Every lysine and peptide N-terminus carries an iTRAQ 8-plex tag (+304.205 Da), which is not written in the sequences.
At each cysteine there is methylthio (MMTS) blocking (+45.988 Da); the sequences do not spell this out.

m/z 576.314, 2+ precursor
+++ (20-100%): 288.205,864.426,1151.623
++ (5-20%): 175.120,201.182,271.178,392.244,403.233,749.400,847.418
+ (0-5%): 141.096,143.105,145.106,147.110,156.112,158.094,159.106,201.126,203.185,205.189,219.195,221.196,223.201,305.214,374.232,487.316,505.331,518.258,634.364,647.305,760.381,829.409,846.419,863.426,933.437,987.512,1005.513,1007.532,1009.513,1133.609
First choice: SLEDDIR
Estimated confidence: confident
Chemical formula: C41[13C]7H82N13[15N]O18; Calculated mass: 1150.6137 Da; Explained intensity: 79%; Observed mass: 1150.613 Da
Peak annotations: 175.120: y1, 288.205: y2, 403.233: y3, 518.258: y4, 647.305: y5, 760.381: y6, 392.244: b1, 505.331: b2, 634.364: b3, 749.400: b4, 864.426: b5, 158.094: y1-NH3, 271.178: y2-NH3, 487.316: b2-H2O, 846.419: b5-H2O, 1151.623: parent, 305.214: whole tag

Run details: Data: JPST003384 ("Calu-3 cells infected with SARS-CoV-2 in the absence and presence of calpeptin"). Source species: Homo sapiens. Experimental condition: strain: Calu-3; material: cells. The proteins had been digested by trypsin. Measured on TripleTOF 5600.